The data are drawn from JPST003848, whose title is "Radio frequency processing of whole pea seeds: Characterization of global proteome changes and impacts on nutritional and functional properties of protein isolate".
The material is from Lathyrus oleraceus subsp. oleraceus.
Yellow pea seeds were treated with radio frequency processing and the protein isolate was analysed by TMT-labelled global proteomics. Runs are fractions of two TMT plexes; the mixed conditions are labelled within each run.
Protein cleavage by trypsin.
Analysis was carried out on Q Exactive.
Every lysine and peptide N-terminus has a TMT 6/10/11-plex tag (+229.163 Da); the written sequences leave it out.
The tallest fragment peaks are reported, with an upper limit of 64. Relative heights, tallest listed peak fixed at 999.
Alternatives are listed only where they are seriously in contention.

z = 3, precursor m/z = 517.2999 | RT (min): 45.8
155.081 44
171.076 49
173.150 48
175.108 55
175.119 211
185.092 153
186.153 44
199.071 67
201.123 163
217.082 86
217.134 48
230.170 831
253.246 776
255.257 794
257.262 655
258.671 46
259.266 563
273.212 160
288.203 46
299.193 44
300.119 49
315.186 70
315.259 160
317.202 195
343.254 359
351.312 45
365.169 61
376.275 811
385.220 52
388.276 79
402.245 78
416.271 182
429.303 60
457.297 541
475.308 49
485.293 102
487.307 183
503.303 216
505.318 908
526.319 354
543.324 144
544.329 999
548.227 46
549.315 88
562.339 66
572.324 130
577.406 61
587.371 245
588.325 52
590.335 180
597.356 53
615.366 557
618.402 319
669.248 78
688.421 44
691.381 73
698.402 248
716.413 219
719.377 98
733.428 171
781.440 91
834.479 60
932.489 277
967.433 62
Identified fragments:
ion	m/z
y1 +K	376.275
y2 +E	505.318
y3 +L	618.402
y4 +D	733.428
y5 +T	834.479
b1 +L	343.254
b2 +N	457.297
b3 +S	544.329
b4 +A	615.366
b5 +T	716.413
b7 +TD	932.489
y2-H2O	487.307
b3-H2O	526.319
b4-H2O	597.356
b5-H2O	698.402
a1	315.259
a2	429.303
a4	587.371
a5	688.421
internal-TD-H2O	199.071
internal-TD	217.082
tag ion	230.170
Candidates:
* LNSATTDLEK, 99%
Theoretical neutral mass: 1548.8765 Da | Precursor error: +0.9 ppm | Bonds covered: 9 of 9 | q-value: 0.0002 | Order not shown by the fragments: none